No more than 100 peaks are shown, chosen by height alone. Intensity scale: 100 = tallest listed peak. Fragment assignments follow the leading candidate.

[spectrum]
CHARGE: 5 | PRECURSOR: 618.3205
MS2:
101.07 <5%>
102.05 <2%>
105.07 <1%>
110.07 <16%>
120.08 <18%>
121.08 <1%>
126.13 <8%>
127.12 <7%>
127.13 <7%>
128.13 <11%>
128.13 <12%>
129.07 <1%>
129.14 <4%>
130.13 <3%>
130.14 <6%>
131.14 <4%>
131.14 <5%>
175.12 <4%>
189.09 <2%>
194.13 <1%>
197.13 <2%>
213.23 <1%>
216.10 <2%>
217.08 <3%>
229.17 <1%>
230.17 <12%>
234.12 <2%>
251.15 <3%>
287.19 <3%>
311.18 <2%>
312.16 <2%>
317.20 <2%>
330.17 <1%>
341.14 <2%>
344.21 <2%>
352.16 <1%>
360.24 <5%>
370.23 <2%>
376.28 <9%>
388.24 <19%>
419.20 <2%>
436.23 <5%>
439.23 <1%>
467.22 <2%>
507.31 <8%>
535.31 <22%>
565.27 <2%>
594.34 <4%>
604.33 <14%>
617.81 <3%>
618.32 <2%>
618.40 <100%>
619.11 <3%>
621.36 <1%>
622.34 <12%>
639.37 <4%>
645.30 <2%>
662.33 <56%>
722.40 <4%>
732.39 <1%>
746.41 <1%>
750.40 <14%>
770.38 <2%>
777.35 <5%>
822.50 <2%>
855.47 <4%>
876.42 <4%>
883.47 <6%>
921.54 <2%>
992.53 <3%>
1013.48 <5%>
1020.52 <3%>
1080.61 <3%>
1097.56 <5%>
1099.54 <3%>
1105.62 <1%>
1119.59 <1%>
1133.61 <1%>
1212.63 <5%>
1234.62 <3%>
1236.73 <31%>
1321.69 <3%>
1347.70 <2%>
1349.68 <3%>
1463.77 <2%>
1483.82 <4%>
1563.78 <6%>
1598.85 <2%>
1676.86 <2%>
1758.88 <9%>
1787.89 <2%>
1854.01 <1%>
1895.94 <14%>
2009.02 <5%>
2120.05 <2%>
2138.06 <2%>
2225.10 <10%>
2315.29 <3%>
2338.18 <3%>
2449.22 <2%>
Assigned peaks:
175.12 → y1 +R
436.23 → y3 +NF
565.27 → y4 +E
662.33 → y5 +P
777.35 → y6 +D
876.42 → y7 +V
1013.48 → y8 +H
1483.82 → y10 +K[TMT6plex]L
1598.85 → y11 +D
1758.88 → y12 +C[Carbamidomethyl]
1895.94 → y13 +H
2009.02 → y14 +L
2138.06 → y15 +E
2225.10 → y16 +S
2338.18 → y17 +L
287.19 → b1 +[TMT6plex]-G
388.24 → b2 +T
535.31 → b3 +F
622.34 → b4 +S
750.40 → b5 +Q
419.20 → y3-NH3
645.30 → y5-NH3
2120.05 → y15-H2O
2449.22 → y18-NH3
370.23 → b2-H2O
604.33 → b4-H2O
732.39 → b5-H2O
360.24 → a2
507.31 → a3
594.34 → a4
722.40 → a5
618.32 → prec 5+
189.09 → int SE-CO
216.10 → int SQ
217.08 → int SE
251.15 → int LH
312.16 → int VDP
330.17 → int LSE
341.14 → int PEN
352.16 → int HVD
467.22 → int SELH
746.41 → int C[Carbamidomethyl]DK[TMT6plex]L
770.38 → int HC[Carbamidomethyl]DK[TMT6plex]
101.07 → Imm-Q
102.05 → Imm-E
110.07 → Imm-H
120.08 → Imm-F
230.17 → intact tag
126.13 → reporter
127.12 → reporter
127.13 → reporter
128.13 → reporter
128.13 → reporter
129.14 → reporter
130.13 → reporter
130.14 → reporter
131.14 → reporter
131.14 → reporter
121.08 → Imm-F M+1
Best candidate: [TMT6plex]-GTFSQLSELHC[Carbamidomethyl]DK[TMT6plex]LHVDPENFR
Reliability: firm
Next best: none close
PTMs: a TMT 6/10/11-plex tag on the N-terminus, carbamidomethylation on C11 and a TMT 6/10/11-plex tag on K13
Precursor error: +0.4 ppm
Explained intensity: 62%
Bond coverage: 19 of 21
Source protein: Hemoglobin subunit delta (HBD, P02042)
Observed mass: 3086.566 Da

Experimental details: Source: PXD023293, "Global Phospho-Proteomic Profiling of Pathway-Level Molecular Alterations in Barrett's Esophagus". The material is from Homo sapiens. Pilot study mapping proteome and phosphoproteome changes in Barrett's esophagus lesions versus paired adjacent normal squamous tissue and biopsies from non-Barrett's patients. Two cohorts of ten biopsies each (discovery, deeply fractionated; validation, shallow) were TMT-multiplexed, with phosphopeptide enrichment. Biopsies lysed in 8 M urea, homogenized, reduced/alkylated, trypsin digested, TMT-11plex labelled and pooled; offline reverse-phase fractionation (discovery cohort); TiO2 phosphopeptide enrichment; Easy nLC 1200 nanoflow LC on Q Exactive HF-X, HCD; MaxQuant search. Recorded for this sample: material: esophageal biopsy; multiplexed: Barrett's esophagus, paired adjacent normal and non-Barrett's control biopsies. Proteins were proteolysed with trypsin. Recorded on Q Exactive HF-X. Processing: isotope clusters collapsed and converted to charge 1; other peaks left as measured.